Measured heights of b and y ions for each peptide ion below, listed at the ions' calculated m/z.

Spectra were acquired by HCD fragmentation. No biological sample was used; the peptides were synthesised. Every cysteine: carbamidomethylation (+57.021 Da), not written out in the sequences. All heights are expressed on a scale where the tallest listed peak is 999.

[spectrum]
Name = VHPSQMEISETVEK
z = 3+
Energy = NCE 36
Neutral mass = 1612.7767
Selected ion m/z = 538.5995
|m/z|Abundance|assignment|
|---:|---:|---:|
|147.11|406|y1|
|237.13|605|b2|
|276.16|351|y2|
|476.27|241|y4|
|549.28|421|b5|
|605.31|118|y5|
|680.32|406|b6|
|692.35|999|y6|
|805.43|438|y7|
|809.36|411|b7|
|934.47|128|y8|

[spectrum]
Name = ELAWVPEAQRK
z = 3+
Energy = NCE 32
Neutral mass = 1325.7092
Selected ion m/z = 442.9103
|m/z|Abundance|assignment|
|---:|---:|---:|
|147.11|14|y1|
|216.14|23|y3(2+)|
|243.13|44|b2|
|251.66|19|y4(2+)|
|303.21|9|y2|
|314.17|12|b3|
|316.18|15|y5(2+)|
|364.71|999|y6(2+)|
|414.24|221|y7(2+)|
|431.27|23|y3|
|500.25|3|b4|
|502.31|160|y4|
|507.28|17|y8(2+)|
|542.80|19|y9(2+)|
|599.32|3|b5|
|599.34|3|y10(2+)|
|631.35|135|y5|
|728.40|623|y6|
|827.47|49|y7|

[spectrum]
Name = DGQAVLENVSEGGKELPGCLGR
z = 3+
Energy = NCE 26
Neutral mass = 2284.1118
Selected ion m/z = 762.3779
|m/z|Abundance|assignment|
|---:|---:|---:|
|173.06|44|b2|
|301.11|275|b3|
|330.17|36|y6(2+)|
|372.15|327|b4|
|471.22|137|b5|
|562.28|17|y5|
|572.30|17|y11(2+)|
|584.30|31|b6|
|636.82|11|y12(2+)|
|659.33|245|y6|
|680.34|87|y13(2+)|
|729.87|39|y14(2+)|
|772.41|49|y7|
|786.89|151|y15(2+)|
|851.41|349|y16(2+)|
|901.46|28|y8|
|907.96|999|y17(2+)|
|926.46|22|b9|
|957.49|509|y18(2+)|
|993.01|459|y19(2+)|
|1029.55|19|y9|
|1085.55|14|y21(2+)|
|1086.57|19|y10|
|1142.53|13|b11|
|1143.59|35|y11|
|1272.64|15|y12|
|1359.67|30|y13|

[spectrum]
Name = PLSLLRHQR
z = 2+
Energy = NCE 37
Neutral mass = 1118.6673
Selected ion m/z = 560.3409
|m/z|Abundance|assignment|
|---:|---:|---:|
|175.12|999|y1|
|211.14|291|b2|
|298.18|292|b3|
|303.18|128|y2|
|440.24|337|y3|
|680.45|127|b6|
|909.54|133|y7|
|945.56|197|b8|